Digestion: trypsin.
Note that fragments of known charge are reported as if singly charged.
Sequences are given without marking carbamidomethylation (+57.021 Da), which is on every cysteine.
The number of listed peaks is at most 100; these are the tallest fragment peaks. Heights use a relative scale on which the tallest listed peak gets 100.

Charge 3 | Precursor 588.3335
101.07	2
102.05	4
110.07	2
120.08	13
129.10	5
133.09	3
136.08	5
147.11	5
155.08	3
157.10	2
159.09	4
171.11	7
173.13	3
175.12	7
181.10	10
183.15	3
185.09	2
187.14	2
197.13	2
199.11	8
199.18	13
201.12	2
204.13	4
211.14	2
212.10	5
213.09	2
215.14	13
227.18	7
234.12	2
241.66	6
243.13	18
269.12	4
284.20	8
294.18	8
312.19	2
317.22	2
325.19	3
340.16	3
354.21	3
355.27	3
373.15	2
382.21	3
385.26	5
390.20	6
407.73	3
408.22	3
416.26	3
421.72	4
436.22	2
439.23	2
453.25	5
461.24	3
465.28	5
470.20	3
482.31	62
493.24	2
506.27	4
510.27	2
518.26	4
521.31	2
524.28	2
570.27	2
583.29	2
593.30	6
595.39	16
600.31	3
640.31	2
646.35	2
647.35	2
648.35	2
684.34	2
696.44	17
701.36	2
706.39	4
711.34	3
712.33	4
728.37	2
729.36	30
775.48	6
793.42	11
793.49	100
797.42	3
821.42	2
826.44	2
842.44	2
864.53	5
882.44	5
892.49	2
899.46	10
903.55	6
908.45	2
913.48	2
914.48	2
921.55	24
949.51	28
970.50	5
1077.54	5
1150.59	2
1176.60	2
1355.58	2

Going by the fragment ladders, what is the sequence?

The 3+ precursor ion, m/z 588.3335, has neutral mass 1761.979 Da.

y ladder (C-terminus first), start = water + proton (19.018):
y1 175.12: +156.10 = R
y3 385.26: +210.14 = maybe L/I + P; order not shown
y4 482.31: +97.05 = P
y5 595.39: +113.08 = L/I
y6 696.44: +101.05 = T
y7 793.49: +97.05 = P
y8 864.53: +71.04 = A
y9 921.55: +57.02 = G
Remaining mass between the last y ion and MH+: 841.44 = a gap, not read here

b ladder, read from the N-terminal end, beginning with a proton (1.007):
b2 243.13: +242.12 = maybe E + L/I, or K + N; order not shown
b3 390.20: +147.07 = F
b4 461.24: +71.04 = A
b5 518.26: +57.02 = G
b7 729.36: +211.10 = maybe N + P; order not shown
b8 842.44: +113.08 = L/I
b9 899.46: +57.02 = G
b10 970.50: +71.04 = A

So far the sequence reads <gap 242.12>FAG<gap 211.10>LGAPTLP<gap 210.14>R, with masses in place of the unread parts. L is written for L/I.

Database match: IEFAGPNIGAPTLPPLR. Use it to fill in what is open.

The gap of 242.12 is IE, calculated 242.127.
The gap of 211.10 is PN, calculated 211.096.
The gap of 210.14 is PL, calculated 210.137.
The whole peptide comes to 1761.978 Da, against 1761.979 measured.

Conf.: high
Ions assigned: 175.12: y1 | 385.26: y3 | 482.31: y4 | 241.66: y4^2+ | 595.39: y5 | 696.44: y6 | 793.49: y7 | 864.53: y8 | 921.55: y9 | 243.13: b2 | 390.20: b3 | 461.24: b4 | 518.26: b5 | 729.36: b7 | 842.44: b8 | 899.46: b9 | 970.50: b10 | 465.28: y4-NH3 | 775.48: y7-H2O | 903.55: y9-H2O | 711.34: b7-H2O | 712.33: b7-NH3 | 882.44: b9-NH3 | 1150.59: b12-H2O | 215.14: a2 | 701.36: a7 | 155.08: int. GP | 171.11: int. IG | 181.10: int. PT-H2O | 183.15: int. LP-CO | 199.11: int. PT | 211.14: int. LP | 212.10: int. PN | 269.12: int. GPN | 294.18: int. PTL-H2O | 312.19: int. PTL | 325.19: int. PNI | 340.16: int. AGPN | 382.21: int. GPNI | 453.25: int. PNIGA | 102.05: imm(E) | 120.08: imm(F)